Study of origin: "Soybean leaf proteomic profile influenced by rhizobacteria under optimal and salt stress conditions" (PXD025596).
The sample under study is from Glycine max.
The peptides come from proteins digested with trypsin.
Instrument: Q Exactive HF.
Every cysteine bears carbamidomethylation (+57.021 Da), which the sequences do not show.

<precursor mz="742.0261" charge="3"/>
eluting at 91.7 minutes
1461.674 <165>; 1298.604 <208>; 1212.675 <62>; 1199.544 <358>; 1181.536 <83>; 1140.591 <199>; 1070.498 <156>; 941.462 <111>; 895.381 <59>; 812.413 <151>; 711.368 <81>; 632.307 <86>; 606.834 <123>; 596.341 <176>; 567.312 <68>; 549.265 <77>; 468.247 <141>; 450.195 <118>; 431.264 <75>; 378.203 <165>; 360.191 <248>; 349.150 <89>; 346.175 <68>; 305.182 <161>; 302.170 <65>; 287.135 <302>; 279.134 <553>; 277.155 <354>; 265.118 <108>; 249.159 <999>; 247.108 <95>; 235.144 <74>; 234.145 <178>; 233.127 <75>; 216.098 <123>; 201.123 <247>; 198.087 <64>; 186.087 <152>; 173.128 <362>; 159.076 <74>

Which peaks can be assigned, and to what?
234.145 -> y2 | 305.182 -> y3 | 468.247 -> y4 | 596.341 -> y5 | 711.368 -> y6 | 812.413 -> y7 | 941.462 -> y8 | 1070.498 -> y9 | 1199.544 -> y10 | 1298.604 -> y11 | 1461.674 -> y12 | 277.155 -> b2 | 378.203 -> b3 | 1181.536 -> y10-H2O | 360.191 -> b3-H2O | 249.159 -> a2 | 159.076 -> TG internal | 173.128 -> TV-CO internal | 186.087 -> GQ internal | 201.123 -> TV internal | 247.108 -> YT-H2O internal | 265.118 -> YT internal | 287.135 -> TGQ internal | 302.170 -> TVT internal | 349.150 -> GQY internal | 450.195 -> TGQY internal

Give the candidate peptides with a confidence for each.
LYTVTGQYVEEETDKYASK - 0.99

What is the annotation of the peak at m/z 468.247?
You are looking at y4 at m/z 468.247, which corresponds to the last 4 residues (YASK), charge 1+.

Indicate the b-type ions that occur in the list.
b2 and b3.